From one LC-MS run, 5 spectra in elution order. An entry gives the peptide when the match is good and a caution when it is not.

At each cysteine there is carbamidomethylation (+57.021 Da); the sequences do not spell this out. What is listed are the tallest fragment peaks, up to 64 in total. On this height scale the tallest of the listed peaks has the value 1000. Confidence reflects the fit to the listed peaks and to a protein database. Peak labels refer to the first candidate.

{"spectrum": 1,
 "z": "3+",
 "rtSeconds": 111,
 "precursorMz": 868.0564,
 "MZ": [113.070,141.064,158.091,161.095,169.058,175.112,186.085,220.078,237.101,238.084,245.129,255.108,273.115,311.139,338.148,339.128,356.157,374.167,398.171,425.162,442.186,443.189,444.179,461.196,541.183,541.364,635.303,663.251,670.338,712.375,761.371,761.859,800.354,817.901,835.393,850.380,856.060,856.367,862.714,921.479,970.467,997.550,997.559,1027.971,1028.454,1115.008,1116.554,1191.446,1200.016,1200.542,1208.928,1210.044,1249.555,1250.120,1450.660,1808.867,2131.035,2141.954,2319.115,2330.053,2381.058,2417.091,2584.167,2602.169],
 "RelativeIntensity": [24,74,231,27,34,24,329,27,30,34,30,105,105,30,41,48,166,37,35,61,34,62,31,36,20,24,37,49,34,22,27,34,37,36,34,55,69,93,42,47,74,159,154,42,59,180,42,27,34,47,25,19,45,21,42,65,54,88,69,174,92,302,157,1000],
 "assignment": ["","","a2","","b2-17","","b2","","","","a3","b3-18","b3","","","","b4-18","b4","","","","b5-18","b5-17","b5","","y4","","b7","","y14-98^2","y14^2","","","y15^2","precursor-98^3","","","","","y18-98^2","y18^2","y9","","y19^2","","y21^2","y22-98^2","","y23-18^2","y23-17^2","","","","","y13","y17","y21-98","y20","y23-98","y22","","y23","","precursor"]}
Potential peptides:
* NASTSSDMSSLASQGT(ph)PSNSAPLRR (confidence 0.70)
* NASTSSDMSSLAS(ph)QGTPSNSAPLRR (confidence 0.25)
Positional isomers that this scan does not fully resolve.

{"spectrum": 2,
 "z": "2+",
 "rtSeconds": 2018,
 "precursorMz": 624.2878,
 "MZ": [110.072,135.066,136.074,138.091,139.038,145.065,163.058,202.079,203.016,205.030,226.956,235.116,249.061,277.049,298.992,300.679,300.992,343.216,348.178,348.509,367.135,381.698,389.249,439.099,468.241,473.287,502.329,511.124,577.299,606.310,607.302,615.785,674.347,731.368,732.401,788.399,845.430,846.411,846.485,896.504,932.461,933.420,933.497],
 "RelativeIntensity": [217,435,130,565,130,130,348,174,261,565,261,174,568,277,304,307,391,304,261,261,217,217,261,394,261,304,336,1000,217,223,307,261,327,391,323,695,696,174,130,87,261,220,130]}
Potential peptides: unidentified

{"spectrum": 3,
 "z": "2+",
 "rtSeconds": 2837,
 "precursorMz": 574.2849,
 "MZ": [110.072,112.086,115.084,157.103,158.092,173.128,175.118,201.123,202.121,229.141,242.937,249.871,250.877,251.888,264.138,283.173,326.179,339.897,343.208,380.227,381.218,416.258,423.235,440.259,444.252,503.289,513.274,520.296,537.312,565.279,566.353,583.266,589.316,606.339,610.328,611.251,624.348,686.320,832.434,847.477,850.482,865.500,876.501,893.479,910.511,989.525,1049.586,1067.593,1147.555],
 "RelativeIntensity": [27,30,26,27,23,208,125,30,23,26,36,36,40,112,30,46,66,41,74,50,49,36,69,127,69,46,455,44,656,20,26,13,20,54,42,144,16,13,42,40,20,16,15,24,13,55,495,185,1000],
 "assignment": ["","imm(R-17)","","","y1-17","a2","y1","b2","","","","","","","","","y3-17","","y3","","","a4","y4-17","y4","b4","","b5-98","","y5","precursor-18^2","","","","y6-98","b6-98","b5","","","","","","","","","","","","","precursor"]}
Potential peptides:
* SISRS(ph)PPPAR (confidence 0.95)
Chemical formula: C45H79N16O17P
Precursor mass error: +0.5 ppm
Backbone bonds with an ion: 6 of 9
Stretches of unproven order: S1-I2, S3-R4, P8-A9

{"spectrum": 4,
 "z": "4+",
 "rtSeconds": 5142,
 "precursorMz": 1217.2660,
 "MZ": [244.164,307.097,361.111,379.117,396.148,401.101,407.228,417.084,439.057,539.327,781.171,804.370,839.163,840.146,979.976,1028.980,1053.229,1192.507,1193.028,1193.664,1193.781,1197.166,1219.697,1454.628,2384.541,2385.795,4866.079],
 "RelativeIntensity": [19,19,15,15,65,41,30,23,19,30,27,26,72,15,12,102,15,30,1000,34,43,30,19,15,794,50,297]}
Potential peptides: no confident match

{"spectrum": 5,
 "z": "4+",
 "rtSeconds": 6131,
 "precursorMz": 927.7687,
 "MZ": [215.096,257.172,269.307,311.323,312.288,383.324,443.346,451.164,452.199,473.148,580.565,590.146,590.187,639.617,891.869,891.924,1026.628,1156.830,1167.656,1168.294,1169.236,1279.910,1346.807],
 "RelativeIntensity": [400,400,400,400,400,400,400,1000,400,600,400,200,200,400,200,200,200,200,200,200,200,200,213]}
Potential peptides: no peptide assigned

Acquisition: The study asks how abscisic acid signalling through protein phosphorylation changes during after-ripening, when barley seed dormancy is lost. Phosphoproteomes of embryos from barley grains were compared. Conditions of this sample: organism: Hordeum vulgare; material: seed embryo; extract: phosphopeptide enrichment (HAMMOC). Peptides were produced with trypsin as the protease. Measured on TripleTOF 5600.